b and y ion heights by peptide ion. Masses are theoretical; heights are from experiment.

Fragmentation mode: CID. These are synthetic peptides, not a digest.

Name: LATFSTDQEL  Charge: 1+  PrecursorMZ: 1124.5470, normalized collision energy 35
389.203 1 y3
433.245 3 b4
520.277 4 b5
605.278 10 y5
621.324 4 b6
692.310 19 y6
736.351 24 b7
839.378 21 y7
864.410 36 b8
940.426 44 y8
993.452 100 b9
1011.463 4 y9

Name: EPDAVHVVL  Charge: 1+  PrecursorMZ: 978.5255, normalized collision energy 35
467.298 15 y4
566.366 2 y5
637.403 10 y6
649.294 15 b6
748.362 100 b7
752.430 9 y7
847.431 83 b8
849.483 16 y8

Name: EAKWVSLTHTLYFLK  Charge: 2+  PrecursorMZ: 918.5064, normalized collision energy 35
329.182 7 b3
407.265 18 y3
515.261 25 b4
526.780 7 b9²⁺
568.329 11 y9²⁺
570.329 25 y4
614.330 32 b5
661.379 4 y11²⁺
683.413 14 y5
701.362 11 b6
715.377 14 b12²⁺
754.419 36 y12²⁺
784.460 29 y6
788.912 21 b13²⁺
814.446 14 b7
818.466 54 y13²⁺
845.454 50 b14²⁺
853.985 64 y14²⁺
1022.567 50 y8
1052.552 11 b9
1135.651 29 y9
1153.600 7 b10
1222.683 100 y10
1266.684 14 b11
1321.751 64 y11
1429.747 14 b12
1507.831 25 y12
1576.816 11 b13
1689.900 4 b14

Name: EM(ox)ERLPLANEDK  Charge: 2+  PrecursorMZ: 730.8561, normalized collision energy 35
262.140 50 y2
505.225 50 y4
528.296 38 y9²⁺
562.229 38 b4
576.262 38 y5
592.817 25 y10²⁺
600.290 12 b10²⁺
657.803 12 b11²⁺
666.335 100 y11²⁺
675.313 50 b5
786.399 88 y7
885.450 38 b7
899.483 25 y8
956.487 50 b8
1055.584 12 y9
1070.530 25 b9
1199.573 75 b10
1314.599 75 b11